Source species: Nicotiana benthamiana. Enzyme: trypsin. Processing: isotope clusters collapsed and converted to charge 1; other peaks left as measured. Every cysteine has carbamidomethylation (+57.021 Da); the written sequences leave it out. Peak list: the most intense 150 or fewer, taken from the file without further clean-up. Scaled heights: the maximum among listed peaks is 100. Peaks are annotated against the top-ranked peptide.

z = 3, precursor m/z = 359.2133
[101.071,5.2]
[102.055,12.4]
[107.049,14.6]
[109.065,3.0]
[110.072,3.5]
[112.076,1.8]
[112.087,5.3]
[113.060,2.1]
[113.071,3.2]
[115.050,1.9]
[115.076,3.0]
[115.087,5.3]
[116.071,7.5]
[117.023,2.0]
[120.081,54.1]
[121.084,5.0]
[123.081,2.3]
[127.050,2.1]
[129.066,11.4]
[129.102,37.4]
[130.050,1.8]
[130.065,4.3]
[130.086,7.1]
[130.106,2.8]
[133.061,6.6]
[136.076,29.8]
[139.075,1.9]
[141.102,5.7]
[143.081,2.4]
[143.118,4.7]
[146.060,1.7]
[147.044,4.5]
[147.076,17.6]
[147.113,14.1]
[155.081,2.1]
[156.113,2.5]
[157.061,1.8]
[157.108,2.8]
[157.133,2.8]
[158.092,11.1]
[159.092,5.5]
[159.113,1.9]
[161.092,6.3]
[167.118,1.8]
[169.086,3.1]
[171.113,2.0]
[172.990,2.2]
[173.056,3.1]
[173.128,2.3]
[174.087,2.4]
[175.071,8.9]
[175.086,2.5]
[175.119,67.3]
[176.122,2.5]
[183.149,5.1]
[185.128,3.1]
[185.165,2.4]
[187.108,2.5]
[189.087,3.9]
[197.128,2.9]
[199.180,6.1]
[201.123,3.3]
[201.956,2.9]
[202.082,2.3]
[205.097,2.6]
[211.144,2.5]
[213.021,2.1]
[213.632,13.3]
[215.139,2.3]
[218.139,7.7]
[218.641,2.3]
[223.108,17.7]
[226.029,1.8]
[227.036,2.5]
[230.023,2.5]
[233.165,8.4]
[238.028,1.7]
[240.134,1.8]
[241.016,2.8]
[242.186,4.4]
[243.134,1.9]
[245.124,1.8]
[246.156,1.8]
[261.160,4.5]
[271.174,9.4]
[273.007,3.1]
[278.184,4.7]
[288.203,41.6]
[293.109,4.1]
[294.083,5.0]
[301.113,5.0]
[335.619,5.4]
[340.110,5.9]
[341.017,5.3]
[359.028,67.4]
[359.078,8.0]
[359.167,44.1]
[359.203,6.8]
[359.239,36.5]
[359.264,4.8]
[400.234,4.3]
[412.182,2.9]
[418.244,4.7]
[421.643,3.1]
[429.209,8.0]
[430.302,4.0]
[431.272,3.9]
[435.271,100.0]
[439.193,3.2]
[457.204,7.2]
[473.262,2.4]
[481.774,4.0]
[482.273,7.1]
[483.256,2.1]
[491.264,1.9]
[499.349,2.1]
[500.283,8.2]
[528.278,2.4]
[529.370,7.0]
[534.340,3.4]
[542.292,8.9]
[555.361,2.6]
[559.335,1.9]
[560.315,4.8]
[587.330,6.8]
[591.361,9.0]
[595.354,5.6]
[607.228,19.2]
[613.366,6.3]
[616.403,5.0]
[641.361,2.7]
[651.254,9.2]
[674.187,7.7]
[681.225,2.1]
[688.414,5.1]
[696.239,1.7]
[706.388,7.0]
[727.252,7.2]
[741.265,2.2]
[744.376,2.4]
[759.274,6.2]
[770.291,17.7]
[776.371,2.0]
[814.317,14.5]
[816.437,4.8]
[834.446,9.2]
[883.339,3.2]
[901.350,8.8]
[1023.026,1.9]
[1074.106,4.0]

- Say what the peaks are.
  101.071: Imm-Q
112.087: Imm-R-17
120.081: Imm-F
121.084: Imm-F isotope
157.108: y1-18
158.092: y1-17
175.119: y1
176.122: y1 isotope
218.139: y3^2
218.641: y3^2 isotope
242.186: b2
271.174: y2-17
288.203: y2
301.113: internal QDG
418.244: y3-17
429.209: internal KQDG
435.271: y3
473.262: y8-17^2
481.774: y8^2
534.340: y4
542.292: b5
591.361: y5
613.366: a6
641.361: b6
706.388: y6
816.437: y7-18
834.446: y7

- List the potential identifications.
  IKQDGVFLR (prob. 0.99)

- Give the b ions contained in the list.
  b2, b5 and b6.

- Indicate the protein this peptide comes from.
  G3BP-like protein (LOC104238074, A0A1U7XM06, Nicotiana sylvestris), residues 360 to 368; it is shared, with other genes numbering 2.